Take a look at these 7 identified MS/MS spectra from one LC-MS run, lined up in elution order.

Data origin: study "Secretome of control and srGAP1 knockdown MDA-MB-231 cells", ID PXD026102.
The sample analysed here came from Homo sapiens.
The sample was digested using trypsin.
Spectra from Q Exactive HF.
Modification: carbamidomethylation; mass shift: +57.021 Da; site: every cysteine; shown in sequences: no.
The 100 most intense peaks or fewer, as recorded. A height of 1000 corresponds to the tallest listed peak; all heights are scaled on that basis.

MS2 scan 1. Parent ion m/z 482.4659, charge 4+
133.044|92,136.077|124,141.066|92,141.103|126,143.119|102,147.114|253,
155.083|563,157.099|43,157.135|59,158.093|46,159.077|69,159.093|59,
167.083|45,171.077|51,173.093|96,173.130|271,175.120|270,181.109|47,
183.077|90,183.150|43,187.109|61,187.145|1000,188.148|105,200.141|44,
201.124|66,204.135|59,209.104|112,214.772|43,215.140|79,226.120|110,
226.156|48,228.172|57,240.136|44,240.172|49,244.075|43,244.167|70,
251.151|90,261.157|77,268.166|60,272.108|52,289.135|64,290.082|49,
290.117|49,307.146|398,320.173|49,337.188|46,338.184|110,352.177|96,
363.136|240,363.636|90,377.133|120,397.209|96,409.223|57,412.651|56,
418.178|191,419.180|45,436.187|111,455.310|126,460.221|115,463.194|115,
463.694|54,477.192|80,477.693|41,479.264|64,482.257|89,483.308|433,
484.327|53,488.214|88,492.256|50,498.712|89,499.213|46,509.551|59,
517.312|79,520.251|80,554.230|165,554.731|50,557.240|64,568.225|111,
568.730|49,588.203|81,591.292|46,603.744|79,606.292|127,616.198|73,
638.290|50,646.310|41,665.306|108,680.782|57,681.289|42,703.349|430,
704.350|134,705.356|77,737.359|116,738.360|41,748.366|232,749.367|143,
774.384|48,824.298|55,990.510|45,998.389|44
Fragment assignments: y_1 +K 147.11; y_2 +C 307.15; y_3 +E 436.19; y_5 +GL 606.29; y_6 +P 703.35; y_6(2+) 352.18; y_7 +A 774.38; y_13(3+) 509.55; y_2-H2O 289.14; y_2-NH3 290.12; y_3-H2O 418.18; b_2-H2O 183.08; b_5-H2O 520.25; b_6-H2O 591.29; b_9-H2O 998.39; b_10-H2O(2+) 568.23; b_11-H2O(2+) 603.74; b_13-H2O(2+) 680.78; a_2 173.09; internal-APG 226.12; internal-PGL 268.17; internal-SIH-H2O 320.17; internal-SIH 338.18; internal-PGLE 397.21; internal-ASIH 409.22; internal-PGLEC 557.24; imm(C(cam)) 133.04; y_3-H2O 13C 419.18; b_10-H2O(2+) 13C 568.73; b_13-H2O(2+) 13C 681.29; y_6 13C 704.35; y_6 13C2 705.36
Ranking:
- EASIHASCCHAPGLECK	0.90
Modified residues: only the fixed ones; Elemental formula: C77H123N25O27S3; Neutral mass: 1925.834 Da

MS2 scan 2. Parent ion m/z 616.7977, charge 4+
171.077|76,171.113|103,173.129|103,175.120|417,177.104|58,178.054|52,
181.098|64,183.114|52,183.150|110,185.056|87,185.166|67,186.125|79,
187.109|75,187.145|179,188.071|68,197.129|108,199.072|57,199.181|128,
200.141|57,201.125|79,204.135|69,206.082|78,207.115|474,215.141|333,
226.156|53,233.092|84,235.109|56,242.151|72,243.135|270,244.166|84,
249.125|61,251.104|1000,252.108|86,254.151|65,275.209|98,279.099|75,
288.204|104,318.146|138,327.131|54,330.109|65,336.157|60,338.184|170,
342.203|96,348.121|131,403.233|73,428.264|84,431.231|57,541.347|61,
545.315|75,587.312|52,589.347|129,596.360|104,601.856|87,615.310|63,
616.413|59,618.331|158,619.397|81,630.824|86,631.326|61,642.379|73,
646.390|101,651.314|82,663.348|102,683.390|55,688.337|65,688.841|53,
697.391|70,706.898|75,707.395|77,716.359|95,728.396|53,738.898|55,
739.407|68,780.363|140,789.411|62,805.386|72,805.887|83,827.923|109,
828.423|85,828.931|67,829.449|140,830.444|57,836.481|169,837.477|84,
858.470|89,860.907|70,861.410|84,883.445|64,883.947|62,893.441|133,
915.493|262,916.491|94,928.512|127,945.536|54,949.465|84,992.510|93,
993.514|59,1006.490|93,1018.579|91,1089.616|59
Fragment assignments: y_2 +KK 275.21; y_5(3+) +TNV 197.13; y_6 +G 646.39; y_8 +PD 858.47; y_9 +G 915.49; y_12(2+) +CGK 630.82; y_13(2+) +D 688.34; y_15(2+) +AY 805.39; b_2 +DY 279.10; y_16-NH3(2+) 860.91; b_3-H2O 348.12; a_2 251.10; internal-SFT-H2O 318.15; internal-GPDG 327.13; internal-SFT 336.16; a_2 13C 252.11; y_12(2+) 13C 631.33; y_13(2+) 13C 688.84; y_15(2+) 13C 805.89; y_16-NH3(2+) 13C 861.41; y_9 13C 916.49
Ranking:
- DYSFTIQAYDCGKGPDGTNVKK	0.90
Modified residues: only the fixed ones; Elemental formula: C107H162N28O37S; Neutral mass: 2463.162 Da

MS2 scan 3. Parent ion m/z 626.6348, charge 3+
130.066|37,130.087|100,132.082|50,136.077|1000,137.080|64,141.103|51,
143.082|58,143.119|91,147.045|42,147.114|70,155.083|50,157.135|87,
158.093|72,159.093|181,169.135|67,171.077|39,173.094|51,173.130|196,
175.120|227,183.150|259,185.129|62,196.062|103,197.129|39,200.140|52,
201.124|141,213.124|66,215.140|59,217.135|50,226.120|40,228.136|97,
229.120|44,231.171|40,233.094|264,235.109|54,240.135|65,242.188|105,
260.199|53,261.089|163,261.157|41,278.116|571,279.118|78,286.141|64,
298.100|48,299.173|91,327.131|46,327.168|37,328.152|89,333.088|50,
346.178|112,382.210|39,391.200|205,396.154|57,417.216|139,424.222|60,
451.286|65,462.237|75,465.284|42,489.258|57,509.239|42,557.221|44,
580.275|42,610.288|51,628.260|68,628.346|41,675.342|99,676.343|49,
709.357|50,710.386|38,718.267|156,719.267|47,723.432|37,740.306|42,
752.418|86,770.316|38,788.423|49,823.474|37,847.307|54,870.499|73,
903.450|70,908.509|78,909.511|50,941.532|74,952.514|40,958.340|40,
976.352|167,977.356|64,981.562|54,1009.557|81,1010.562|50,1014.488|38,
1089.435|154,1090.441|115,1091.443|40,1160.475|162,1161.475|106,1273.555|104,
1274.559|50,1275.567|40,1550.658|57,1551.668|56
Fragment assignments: y_2 +IV 231.17; b_2 +YN 278.12; b_3 +L 391.20; b_4 +A 462.24; b_13 1550.66; b_2-NH3 261.09; internal-NLA 299.17; internal-EEH 396.15; internal-IEEH 509.24; imm(Y) 136.08; imm(Y) 13C 137.08; b_2 13C 279.12; b_13 13C 1551.67
Ranking:
- YNLAIEEHCTFGDPIV	0.90
Modified residues: only the fixed ones; Elemental formula: C84H124N20O27S; Neutral mass: 1876.883 Da

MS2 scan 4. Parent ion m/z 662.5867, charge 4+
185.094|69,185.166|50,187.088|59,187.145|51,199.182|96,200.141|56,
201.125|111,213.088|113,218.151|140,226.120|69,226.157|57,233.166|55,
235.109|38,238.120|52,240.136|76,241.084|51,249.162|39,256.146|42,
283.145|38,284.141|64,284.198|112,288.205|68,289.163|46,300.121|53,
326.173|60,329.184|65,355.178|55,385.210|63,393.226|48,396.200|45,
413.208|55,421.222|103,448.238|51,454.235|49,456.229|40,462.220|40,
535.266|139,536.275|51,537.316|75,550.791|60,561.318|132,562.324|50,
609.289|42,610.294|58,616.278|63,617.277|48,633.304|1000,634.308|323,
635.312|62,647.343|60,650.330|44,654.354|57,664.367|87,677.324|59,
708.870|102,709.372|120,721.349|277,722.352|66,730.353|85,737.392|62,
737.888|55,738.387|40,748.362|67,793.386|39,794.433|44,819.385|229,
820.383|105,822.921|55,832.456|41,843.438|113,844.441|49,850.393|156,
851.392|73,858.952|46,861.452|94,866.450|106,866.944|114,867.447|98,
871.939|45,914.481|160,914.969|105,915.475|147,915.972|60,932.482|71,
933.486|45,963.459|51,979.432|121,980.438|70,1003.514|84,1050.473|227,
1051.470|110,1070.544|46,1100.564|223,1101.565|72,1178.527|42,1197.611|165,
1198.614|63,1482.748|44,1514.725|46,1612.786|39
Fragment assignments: y_2 +AK 218.15; y_4 +DE 462.22; y_5 +F 609.29; y_8 +PAW 963.46; y_12(2+) 708.87; y_14(2+) +LD 822.92; y_15(2+) +S 866.45; y_16(2+) +P 914.97; b_3 +RYT 421.22; b_5 +PD 633.30; b_6 +W 819.39; y_2-H2O 200.14; y_2-NH3 201.13; y_3-H2O 329.18; y_13-NH3 1514.73; b_5-NH3 616.28; a_3 393.23; internal-PAW 355.18; internal-PSLD 413.21; internal-PAWFD 617.28; b_5 13C 634.31; b_5 13C2 635.31; y_12(2+) 13C 709.37; b_6 13C 820.38; y_16(2+) 13C 915.48; y_16(2+) 13C2 915.97
Ranking:
- RYTPDWPSLDSRPLPAWFDEAK	0.99
Modified residues: none; Elemental formula: C123H175N31O35; Neutral mass: 2646.318 Da

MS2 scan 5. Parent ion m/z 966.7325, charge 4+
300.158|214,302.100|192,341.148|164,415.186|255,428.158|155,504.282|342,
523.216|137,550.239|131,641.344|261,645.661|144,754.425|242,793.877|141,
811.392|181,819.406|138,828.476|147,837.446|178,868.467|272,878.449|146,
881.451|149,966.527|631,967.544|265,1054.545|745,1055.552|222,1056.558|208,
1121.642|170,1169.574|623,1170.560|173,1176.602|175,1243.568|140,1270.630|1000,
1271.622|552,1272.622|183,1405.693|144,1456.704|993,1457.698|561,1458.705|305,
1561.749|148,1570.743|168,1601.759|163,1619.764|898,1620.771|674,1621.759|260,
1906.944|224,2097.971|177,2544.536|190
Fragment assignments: y_4 504.28; y_5 +H 641.34; y_6 +L 754.43; y_7 +N 868.47; y_8 +W 1054.55; y_9 +D 1169.57; y_10 +T 1270.63; y_11 +W 1456.70; y_12 +Y 1619.76; y_16 2097.97; b_24(2+) 1405.69; y_12-H2O 1601.76; internal-IAD 300.16; internal-ADD 302.10; internal-IADD 415.19; y_8 13C 1055.55; y_8 13C2 1056.56; y_11 13C 1457.70; y_11 13C2 1458.71; y_12 13C 1620.77
Ranking:
- VVIADDLPHPFGLTQYSDYIYWTDWNLHSIER	0.90
Modified residues: none; Elemental formula: C181H255N43O52; Neutral mass: 3862.901 Da

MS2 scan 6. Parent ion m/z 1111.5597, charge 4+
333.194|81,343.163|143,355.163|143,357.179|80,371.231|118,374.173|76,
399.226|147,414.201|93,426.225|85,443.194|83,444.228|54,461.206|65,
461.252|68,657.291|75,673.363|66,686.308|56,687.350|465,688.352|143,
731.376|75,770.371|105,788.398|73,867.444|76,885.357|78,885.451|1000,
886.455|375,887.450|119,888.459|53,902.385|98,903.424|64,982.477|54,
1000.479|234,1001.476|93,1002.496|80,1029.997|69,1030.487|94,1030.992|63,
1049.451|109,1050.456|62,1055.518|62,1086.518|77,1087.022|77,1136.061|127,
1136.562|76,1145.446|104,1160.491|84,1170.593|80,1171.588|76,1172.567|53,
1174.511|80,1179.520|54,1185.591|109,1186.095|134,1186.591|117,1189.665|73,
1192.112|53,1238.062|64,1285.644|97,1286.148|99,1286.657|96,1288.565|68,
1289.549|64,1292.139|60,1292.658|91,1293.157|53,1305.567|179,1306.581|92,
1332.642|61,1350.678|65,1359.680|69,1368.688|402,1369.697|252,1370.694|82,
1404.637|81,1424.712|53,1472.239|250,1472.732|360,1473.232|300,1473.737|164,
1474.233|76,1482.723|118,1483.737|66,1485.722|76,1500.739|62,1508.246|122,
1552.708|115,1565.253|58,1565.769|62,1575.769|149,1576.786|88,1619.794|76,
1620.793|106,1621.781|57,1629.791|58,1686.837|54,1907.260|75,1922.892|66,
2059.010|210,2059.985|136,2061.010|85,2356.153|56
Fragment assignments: y_2 +WK 333.19; y_3 +Q 461.25; y_5 +PE 687.35; y_6 +T 788.40; y_7 +P 885.45; y_8 +D 1000.48; y_10 +GI 1170.59; y_12 +PT 1368.69; y_13 +N 1482.72; y_14 +H 1619.79; y_19(2+) 1086.52; y_20(2+) +V 1136.06; y_21(2+) +V 1185.59; y_23(2+) +SI 1285.64; y_26(2+) +PEF 1472.24; b_4 399.23; b_7 +QGF 731.38; b_14 1500.74; y_3-NH3 444.23; y_7-H2O 867.44; y_8-H2O 982.48; y_12-H2O 1350.68; y_29-NH3(2+) 1620.79; b_10-H2O 1055.52; a_4 371.23; internal-LND 343.16; internal-PEQ 355.16; internal-DLQ 357.18; internal-PEF 374.17; internal-DLQG 414.20; internal-PEFS 461.21; internal-PEFSIV 673.36; y_5 13C 688.35; y_7 13C 886.46; y_8 13C 1001.48; y_19(2+) 13C 1087.02; y_20(2+) 13C 1136.56; y_10 13C 1171.59; y_21(2+) 13C 1186.10; y_21(2+) 13C2 1186.59; y_23(2+) 13C 1286.15; y_23(2+) 13C2 1286.66; y_12 13C 1369.70; y_12 13C2 1370.69; y_26(2+) 13C 1472.73; y_26(2+) 13C2 1473.23; y_26(2+) 13C3 1473.74; y_13 13C 1483.74
Ranking:
- GLDLQGFLNDLENAPEFSIVVLHACAHNPTGIDPTPEQWK	0.90
Modified residues: only the fixed ones; Elemental formula: C199H300N52O62S; Neutral mass: 4442.210 Da

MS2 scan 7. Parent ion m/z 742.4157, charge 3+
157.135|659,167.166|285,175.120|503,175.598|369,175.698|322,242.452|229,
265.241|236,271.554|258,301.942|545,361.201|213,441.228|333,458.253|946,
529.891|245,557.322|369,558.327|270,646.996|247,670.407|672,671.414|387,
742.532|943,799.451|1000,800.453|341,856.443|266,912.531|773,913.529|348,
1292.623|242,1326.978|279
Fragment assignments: y_1 +R 175.12; y_2 +W 361.20; y_3 +P 458.25; y_4 +V 557.32; y_5 +L 670.41; y_6 +E 799.45; y_7 +L 912.53; b_8 856.44; y_3-NH3 441.23; a_2 157.14; y_4 13C 558.33; y_5 13C 671.41; y_6 13C 800.45; y_7 13C 913.53
Ranking:
- ALLDSLNEVSSALLELVPWR	0.90
Modified residues: none; Elemental formula: C101H165N25O31; Neutral mass: 2224.225 Da